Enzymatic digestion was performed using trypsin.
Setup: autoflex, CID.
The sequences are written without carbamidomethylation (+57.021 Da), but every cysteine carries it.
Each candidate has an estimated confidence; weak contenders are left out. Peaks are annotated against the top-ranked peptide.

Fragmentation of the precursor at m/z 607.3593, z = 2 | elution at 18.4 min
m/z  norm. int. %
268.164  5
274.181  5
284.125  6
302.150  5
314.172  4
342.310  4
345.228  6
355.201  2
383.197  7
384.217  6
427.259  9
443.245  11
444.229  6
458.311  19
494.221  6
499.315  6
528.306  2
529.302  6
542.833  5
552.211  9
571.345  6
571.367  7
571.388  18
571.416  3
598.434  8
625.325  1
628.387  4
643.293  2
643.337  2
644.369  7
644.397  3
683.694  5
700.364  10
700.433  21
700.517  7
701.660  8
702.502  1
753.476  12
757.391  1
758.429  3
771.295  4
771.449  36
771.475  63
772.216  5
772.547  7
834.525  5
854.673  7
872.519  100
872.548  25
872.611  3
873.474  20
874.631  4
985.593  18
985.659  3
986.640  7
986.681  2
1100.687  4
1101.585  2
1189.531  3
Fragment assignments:
872.519 y8
771.475 y7
700.433 y6
458.311 y4
571.388 y5
985.593 y9
753.476 y7-H2O
443.245 b4
345.228 y3
314.172 int(AEI)
643.337 b6
625.325 b6-H2O
Candidates, best first: {"LDITAEILAVR": "99%"}
PTMs: none | Elemental formula: C54H96N14O17 | Mass error: -3.1 ppm